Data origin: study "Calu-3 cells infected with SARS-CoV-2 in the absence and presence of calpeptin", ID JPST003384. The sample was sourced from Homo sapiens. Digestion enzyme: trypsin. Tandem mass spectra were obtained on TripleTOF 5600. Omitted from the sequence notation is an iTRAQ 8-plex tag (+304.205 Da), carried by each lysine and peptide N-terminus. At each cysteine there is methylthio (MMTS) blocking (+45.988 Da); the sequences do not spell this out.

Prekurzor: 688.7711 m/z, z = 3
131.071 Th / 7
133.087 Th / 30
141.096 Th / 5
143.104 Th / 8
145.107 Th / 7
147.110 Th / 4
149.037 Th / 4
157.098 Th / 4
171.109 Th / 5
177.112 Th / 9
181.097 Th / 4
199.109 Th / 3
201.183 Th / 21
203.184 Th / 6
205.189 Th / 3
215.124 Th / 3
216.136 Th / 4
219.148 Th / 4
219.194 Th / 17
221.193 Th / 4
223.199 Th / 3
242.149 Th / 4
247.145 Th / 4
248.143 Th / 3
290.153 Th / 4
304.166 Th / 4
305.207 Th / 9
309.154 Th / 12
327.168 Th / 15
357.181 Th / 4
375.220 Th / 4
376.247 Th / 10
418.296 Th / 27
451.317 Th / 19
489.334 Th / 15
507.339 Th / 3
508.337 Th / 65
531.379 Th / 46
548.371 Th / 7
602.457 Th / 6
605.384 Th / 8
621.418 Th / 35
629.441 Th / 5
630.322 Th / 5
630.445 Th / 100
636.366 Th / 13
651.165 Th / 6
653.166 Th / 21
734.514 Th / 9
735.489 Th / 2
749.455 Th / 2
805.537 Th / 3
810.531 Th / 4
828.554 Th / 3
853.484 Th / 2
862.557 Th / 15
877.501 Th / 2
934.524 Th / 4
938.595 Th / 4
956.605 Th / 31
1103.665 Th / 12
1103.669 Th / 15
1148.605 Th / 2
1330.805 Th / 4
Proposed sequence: ILVPTQFVGAIIGK
ID confidence: 50%
Other contenders: LLVPTQFVGAIIGK [50%]
Precursor neutral mass: 2063.291 Da
Identified fragments (top candidate):
b3	630.445
y2	508.337
b2	531.379
y3	621.418
b6	956.605
b1	418.296
y1	451.317
b7	1103.669
y6	862.557
int(PTQ)	327.168
int(PTQ-H2O)	309.154
y4	734.514
a3	602.457
int(PTQFVG)	630.322
b5-H2O	810.531
int(GAI)	242.149
int(PT-H2O)	181.097
b10	1330.805
int(FV)	247.145
int(FVG)	304.166
int(VG)	157.098
int(FV-CO)	219.148
b6-H2O	938.595
int(PT)	199.109
b5	828.554
y5	805.537